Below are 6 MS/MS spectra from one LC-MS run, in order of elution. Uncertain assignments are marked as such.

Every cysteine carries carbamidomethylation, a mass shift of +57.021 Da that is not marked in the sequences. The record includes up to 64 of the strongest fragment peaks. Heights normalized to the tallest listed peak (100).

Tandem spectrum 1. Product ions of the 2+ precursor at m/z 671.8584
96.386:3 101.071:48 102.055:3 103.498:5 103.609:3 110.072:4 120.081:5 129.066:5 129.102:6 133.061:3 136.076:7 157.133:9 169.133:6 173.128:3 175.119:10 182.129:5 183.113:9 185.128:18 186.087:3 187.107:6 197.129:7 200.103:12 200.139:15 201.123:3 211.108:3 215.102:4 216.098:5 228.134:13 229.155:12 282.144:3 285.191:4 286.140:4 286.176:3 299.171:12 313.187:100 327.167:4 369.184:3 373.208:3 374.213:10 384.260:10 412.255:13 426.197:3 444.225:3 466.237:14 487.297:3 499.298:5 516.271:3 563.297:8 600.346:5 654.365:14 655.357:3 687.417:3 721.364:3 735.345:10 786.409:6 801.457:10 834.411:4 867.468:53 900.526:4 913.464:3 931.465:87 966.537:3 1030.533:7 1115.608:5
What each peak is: none
Proposed peptide: no confident match
Observed mass: 1341.702 Da

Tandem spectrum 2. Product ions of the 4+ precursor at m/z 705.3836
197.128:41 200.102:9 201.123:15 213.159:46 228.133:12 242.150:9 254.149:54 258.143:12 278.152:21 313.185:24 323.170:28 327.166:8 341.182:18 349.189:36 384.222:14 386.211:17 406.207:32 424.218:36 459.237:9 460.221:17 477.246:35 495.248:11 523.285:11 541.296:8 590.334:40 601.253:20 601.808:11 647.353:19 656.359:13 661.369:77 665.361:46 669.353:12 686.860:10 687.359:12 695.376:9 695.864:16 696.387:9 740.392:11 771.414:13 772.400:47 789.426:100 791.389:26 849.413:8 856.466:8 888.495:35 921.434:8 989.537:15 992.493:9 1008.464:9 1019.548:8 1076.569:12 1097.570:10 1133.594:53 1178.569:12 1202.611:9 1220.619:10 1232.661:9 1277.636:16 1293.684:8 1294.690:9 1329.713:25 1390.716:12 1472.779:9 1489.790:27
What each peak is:
y2: 278.152
y3: 349.189
y4: 477.246
y5: 590.334
y6: 661.369
y7: 789.426
y8: 888.495
y9: 989.537
y10: 1076.569
y12: 1232.661
y13: 1329.713
y13^2+: 665.361
b2: 213.159
b8: 856.466
b9: 1019.548
b10: 1133.594
b11: 1220.619
b13: 1390.716
b13^2+: 695.864
b14: 1489.790
y4-H2O: 459.237
y4-NH3: 460.221
y7-NH3: 772.400
y13-H2O^2+: 656.359
b11-H2O: 1202.611
b11-H2O^2+: 601.808
b13-H2O^2+: 686.860
b13-NH3^2+: 687.359
b14-NH3: 1472.779
VP internal: 197.128
QA internal: 200.102
SL internal: 201.123
VQ internal: 228.133
IQ internal: 242.150
GVP internal: 254.149
KE internal: 258.143
QAI internal: 313.185
PVGS internal: 341.182
AIQA internal: 384.222
PVGSTV internal: 541.296
Proposed peptide: VLN(+0.98)GLKETYNSLGVPVGSTVQAIQAMK
Reliability: medium
Other candidates: VLNGLKETYN(+0.98)SLGVPVGSTVQAIQAMK, very low
Observed mass: 2817.505 Da

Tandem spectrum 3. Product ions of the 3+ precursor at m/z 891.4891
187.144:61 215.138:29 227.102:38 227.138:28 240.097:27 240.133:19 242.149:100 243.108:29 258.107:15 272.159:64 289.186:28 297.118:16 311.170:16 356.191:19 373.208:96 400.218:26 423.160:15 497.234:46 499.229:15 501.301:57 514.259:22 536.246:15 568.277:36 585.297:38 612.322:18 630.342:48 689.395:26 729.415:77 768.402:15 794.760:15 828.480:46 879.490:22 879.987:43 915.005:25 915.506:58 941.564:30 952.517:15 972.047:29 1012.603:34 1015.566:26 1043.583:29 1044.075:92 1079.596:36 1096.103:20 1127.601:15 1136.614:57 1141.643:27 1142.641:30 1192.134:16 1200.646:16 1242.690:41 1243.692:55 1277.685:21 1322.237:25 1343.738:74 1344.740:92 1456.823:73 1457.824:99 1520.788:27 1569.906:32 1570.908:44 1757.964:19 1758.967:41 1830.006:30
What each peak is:
y3: 373.208
y4: 501.301
y5: 630.342
y6: 729.415
y7: 828.480
y8: 941.564
y9: 1012.603
y10: 1141.643
y11: 1242.690
y12: 1343.738
y13: 1456.823
y14: 1569.906
y16: 1757.964
y16^2+: 879.490
y17^2+: 915.005
y20^2+: 1043.583
b3: 272.159
b4: 400.218
b5: 514.259
b6: 585.297
y4-H2O^2+: 242.149
y22-NH3^2+: 1127.601
b5-NH3: 497.234
LT-CO internal: 187.144
LT internal: 215.138
PE internal: 227.102
QN internal: 243.108
IQN internal: 356.191
y16^2+ isotope: 879.987
y17^2+ isotope: 915.506
y20^2+ isotope: 1044.075
y10 isotope: 1142.641
y11 isotope: 1243.692
y12 isotope: 1344.740
y13 isotope: 1457.824
y14 isotope: 1570.908
y16 isotope: 1758.967
Proposed peptide: SAIQNAGSIAGMILTTEALVVEKPEK isolated at M+2
Reliability: high
Other candidates: none
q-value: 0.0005
Observed mass: 2671.445 Da (M+2 peak)

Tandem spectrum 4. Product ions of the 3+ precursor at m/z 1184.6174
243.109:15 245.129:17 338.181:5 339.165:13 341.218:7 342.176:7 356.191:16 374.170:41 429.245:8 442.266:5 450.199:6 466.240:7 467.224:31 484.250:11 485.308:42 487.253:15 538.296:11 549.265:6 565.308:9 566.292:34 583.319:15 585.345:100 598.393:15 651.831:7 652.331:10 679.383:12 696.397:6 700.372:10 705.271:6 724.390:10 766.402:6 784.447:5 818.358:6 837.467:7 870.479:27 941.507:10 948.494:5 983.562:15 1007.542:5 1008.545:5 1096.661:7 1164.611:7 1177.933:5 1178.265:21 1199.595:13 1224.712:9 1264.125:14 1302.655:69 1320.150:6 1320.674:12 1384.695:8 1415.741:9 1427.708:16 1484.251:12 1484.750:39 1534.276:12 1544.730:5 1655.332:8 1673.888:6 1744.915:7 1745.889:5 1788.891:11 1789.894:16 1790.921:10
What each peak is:
y4: 485.308
y5: 598.393
y11: 1302.655
y11^2+: 651.831
y12: 1415.741
y15: 1788.891
b3: 341.218
b4: 442.266
y6-NH3: 696.397
b7-NH3: 724.390
b8-NH3: 837.467
prec-H2O^3+: 1177.933
prec-NH3^3+: 1178.265
EFP internal: 374.170
PFEI internal: 487.253
PEEYAD internal: 705.271
y11^2+ isotope: 652.331
y15 isotope: 1789.894
Proposed peptide: ILNTLGELQSLM(+15.99)VGEFPFEIPEEYADLPQLK isolated at M+2
Reliability: fairly high
Other candidates: none
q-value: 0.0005
Observed mass: 3550.830 Da (M+2 peak)

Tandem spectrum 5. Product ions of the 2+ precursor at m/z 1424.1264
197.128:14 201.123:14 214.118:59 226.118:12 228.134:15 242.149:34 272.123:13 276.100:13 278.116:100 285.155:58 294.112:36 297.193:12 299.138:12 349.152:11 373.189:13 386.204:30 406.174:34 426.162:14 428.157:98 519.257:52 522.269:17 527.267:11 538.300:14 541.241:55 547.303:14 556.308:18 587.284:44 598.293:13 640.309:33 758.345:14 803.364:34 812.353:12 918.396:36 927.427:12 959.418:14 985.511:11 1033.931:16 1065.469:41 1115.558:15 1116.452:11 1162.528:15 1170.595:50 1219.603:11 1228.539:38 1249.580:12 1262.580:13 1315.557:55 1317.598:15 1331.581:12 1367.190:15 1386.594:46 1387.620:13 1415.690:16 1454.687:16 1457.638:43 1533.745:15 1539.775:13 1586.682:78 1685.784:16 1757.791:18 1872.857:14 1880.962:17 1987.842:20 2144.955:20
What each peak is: none
Proposed peptide: no confident match
Observed mass: 2846.238 Da

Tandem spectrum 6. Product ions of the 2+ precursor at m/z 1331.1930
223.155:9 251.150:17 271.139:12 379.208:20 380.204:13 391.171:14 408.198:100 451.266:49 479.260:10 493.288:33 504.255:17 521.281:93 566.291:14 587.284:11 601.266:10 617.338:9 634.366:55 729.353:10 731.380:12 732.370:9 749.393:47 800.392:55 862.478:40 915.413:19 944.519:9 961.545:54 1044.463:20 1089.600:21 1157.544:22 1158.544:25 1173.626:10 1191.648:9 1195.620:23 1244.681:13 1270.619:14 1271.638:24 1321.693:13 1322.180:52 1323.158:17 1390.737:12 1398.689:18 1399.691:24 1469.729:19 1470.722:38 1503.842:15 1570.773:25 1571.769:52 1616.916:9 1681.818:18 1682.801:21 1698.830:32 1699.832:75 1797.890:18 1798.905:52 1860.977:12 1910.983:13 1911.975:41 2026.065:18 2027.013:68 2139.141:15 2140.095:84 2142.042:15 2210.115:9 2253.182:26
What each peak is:
y3: 451.266
y4: 566.291
y5: 729.353
y6: 800.392
y7: 915.413
y8: 1044.463
y9: 1157.544
y10: 1270.619
y11: 1399.691
y12: 1470.722
y13: 1571.769
y14: 1699.832
y15: 1798.905
y16: 1911.975
y17: 2027.013
y18: 2140.095
y19: 2253.182
y20^2+: 1195.620
b3: 271.139
b4: 408.198
b5: 521.281
b6: 634.366
b7: 749.393
b8: 862.478
b9: 961.545
b10: 1089.600
b13: 1390.737
b14: 1503.842
b15: 1616.916
b17: 1860.977
b20: 2210.115
y14-H2O: 1681.818
y14-NH3: 1682.801
b4-NH3: 391.171
b5-NH3: 504.255
b6-NH3: 617.338
b7-H2O: 731.380
b7-NH3: 732.370
b9-NH3: 944.519
b11-NH3: 1173.626
b12-NH3: 1244.681
a4: 380.204
a5: 493.288
prec-H2O^2+: 1321.693
prec-NH3^2+: 1322.180
HI-CO internal: 223.155
HI internal: 251.150
HIID internal: 479.260
y9 isotope: 1158.544
Proposed peptide: NGVHIIDLVQTAQ(+0.98)LLEDAYDYLR isolated at M+1
Reliability: low
Other candidates: NGVHIIDLVQ(+0.98)TAQLLEDAYDYLR isolated at M+1, very low
Observed mass: 2660.371 Da (M+1 peak)

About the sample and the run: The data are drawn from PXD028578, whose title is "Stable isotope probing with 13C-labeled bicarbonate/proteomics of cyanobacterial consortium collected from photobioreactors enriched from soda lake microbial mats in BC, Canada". Cell pellets lysed in SDT buffer with bead beating and heating; FASP tryptic digestion; nanoLC on 50 cm PepMap C18 column, 260 min gradient, Q Exactive Plus Orbitrap; 13C/12C of peptides by Calis-p. Sample conditions: organism: cyanobacterial consortium (Candidatus Phormidium alkaliphilum with heterotrophic bacteria); material: cell pellet; treatment: 13C-bicarbonate (2% 13C); setting: stirred photobioreactor, 16:8 h light:dark. Proteins were cut into peptides with trypsin. The technique used to fragment the peptides was HCD.